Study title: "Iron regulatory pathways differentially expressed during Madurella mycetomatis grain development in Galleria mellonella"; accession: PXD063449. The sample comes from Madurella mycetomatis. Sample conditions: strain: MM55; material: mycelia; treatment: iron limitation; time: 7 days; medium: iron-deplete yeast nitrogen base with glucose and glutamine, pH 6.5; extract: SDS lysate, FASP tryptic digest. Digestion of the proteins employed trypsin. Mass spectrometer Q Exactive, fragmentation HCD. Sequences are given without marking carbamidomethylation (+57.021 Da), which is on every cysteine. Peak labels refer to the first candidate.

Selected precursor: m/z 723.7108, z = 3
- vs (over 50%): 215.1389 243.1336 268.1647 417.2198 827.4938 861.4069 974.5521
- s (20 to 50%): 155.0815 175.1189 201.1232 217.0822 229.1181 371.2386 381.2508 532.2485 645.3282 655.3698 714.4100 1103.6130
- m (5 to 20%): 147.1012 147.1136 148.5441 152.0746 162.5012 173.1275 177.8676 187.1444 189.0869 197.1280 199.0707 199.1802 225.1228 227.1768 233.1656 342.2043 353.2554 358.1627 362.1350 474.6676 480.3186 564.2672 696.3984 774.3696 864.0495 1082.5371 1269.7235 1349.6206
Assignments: y_1 175.1189, y_4 417.2198, y_5 532.2485, y_6 645.3282, y_7 774.3696, y_8 861.4069, b_2 243.1336, b_3 342.2043, b_2-H2O 225.1228, a_2 215.1389, internal PGL 268.1647, internal EID 358.1627, internal PGLI 381.2508, internal PGLIV 480.3186
Rank 1: EIVPGLIVGGMELSEIDGANR, 0.90
Chemical formula: C93H157N25O32S
Theoretical neutral mass: 2168.1147 Da
Precursor error: -1.9 ppm
Matched intensity: 48%
Taxon: Madurella mycetomatis
Precursor neutral mass: 2168.111 Da
Stretches of unproven order: E1-I2, P4-L13, G18-N20